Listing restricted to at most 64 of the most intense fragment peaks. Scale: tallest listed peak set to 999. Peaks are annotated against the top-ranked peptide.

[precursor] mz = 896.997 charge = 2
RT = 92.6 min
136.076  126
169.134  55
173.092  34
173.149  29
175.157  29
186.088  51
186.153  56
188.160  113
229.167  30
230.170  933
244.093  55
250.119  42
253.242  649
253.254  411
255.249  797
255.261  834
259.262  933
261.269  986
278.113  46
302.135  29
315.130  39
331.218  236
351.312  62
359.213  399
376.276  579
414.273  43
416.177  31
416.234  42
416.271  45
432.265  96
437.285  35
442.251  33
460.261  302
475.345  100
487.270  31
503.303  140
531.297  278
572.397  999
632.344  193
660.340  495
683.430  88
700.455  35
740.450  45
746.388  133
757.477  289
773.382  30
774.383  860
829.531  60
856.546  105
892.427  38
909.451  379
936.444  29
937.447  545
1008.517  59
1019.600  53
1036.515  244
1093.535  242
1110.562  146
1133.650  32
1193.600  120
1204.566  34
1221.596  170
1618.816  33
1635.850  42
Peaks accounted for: 376.28 [y1 +K[TMT6plex]]; 475.35 [y2 +V]; 572.40 [y3 +P]; 700.46 [y4 +Q]; 757.48 [y5 +G]; 856.55 [y6 +V]; 1019.60 [y7 +Y]; 1133.65 [y8 +N]; 359.21 [b1 +[TMT6plex]-E]; 460.26 [b2 +T]; 531.30 [b3 +A]; 660.34 [b4 +E]; 774.38 [b5 +N]; 937.45 [b6 +Y]; 1036.52 [b7 +V]; 1093.54 [b8 +G]; 1221.60 [b9 +Q]; 683.43 [y4-NH3]; 740.45 [y5-NH3]; 442.25 [b2-H2O]; 1204.57 [b9-NH3]; 331.22 [a1]; 432.27 [a2]; 503.30 [a3]; 632.34 [a4]; 746.39 [a5]; 909.45 [a6]; 1008.52 [a7]; 1193.60 [a9]; 173.09 [internal TA]; 186.09 [internal GQ]; 244.09 [internal EN]; 250.12 [internal NY-CO]; 278.11 [internal NY]; 302.14 [internal TAE]; 315.13 [internal AEN]; 416.18 [internal TAEN]; 136.08 [Imm-Y]; 230.17 [intact tag]
Top hit: [TMT6plex]-ETAENYVGQPVK[TMT6plex]
Certainty: 0.99
Alternatives: nothing close
Modifications: a TMT 6/10/11-plex tag on the N-terminus and a TMT 6/10/11-plex tag on K12
Formula: C74[13C]8H131N17[15N]2O25
Matched intensity: 61%
Cleavages seen: 11 of 11
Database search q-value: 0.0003
Organism: Mytilus galloprovincialis
Observed mass: 1791.979 Da

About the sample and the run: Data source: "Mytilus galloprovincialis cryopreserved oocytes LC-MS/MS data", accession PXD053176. The biological material was derived from Mytilus galloprovincialis. The sample: material: oocytes; multiplexed conditions: seawater control, DMSO 1.5 M, ethylene glycol 1.5 M, each cryoprotectant with flash freezing or monitored slow freezing; fraction: 3. The proteins were cleaved with trypsin. Measured on LTQ Orbitrap Elite.